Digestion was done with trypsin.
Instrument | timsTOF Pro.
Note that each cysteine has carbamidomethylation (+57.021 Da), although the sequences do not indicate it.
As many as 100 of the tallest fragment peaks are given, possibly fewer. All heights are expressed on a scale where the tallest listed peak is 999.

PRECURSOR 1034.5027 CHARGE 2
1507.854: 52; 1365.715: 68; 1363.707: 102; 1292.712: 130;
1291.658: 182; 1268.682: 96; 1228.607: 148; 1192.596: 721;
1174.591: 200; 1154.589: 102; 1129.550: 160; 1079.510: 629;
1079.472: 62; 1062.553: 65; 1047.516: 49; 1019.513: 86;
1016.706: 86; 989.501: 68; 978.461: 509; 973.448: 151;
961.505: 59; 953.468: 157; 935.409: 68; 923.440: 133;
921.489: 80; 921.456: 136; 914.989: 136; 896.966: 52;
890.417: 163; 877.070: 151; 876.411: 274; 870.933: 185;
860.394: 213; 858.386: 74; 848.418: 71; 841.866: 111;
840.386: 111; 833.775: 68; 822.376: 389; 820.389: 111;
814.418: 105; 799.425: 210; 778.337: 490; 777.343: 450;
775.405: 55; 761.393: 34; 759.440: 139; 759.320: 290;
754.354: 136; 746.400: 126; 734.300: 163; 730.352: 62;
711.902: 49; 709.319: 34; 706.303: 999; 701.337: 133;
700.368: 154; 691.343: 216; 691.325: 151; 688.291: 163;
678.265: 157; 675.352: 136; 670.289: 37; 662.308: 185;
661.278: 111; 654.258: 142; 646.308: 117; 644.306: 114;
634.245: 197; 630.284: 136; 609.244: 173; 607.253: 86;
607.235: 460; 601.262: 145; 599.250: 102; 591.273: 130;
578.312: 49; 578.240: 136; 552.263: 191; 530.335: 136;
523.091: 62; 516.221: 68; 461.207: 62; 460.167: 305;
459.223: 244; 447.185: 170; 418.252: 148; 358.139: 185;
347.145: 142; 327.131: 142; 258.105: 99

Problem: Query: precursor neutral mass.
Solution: First m/z − 1.00728, then × 2: 2066.991 Da.

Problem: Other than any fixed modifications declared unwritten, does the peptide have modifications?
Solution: No, there is none to report.

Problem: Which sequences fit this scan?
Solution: DSAADFVAVLTGVMDSSGVAR
Posterior probability: 99%

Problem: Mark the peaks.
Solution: {"b7": 706.303, "y12": 1192.596, "y11": 1079.510, "y10": 978.461, "b6": 607.235, "b8": 777.343, "y8": 822.376, "b5": 460.167, "b8-H2O": 759.320, "b9": 876.411, "y7": 691.343, "y12-H2O": 1174.591, "y13": 1291.658, "b7-H2O": 688.291, "b12-H2O": 1129.550, "b13-H2O": 1228.607, "b4-H2O": 327.131, "y9": 921.456, "b9-H2O": 858.386, "a9": 848.418, "b10": 989.501}

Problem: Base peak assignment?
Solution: That peak, m/z 706.303, is b7: the first 7 residues (DSAADFV), charge 1+.

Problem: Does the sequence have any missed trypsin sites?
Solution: None were missed.

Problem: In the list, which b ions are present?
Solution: b5, b6, b7, b8, b9 and b10.

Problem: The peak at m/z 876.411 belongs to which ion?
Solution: What appears at m/z 876.411 is b9, namely the first 9 residues (DSAADFVAV), charge 1+.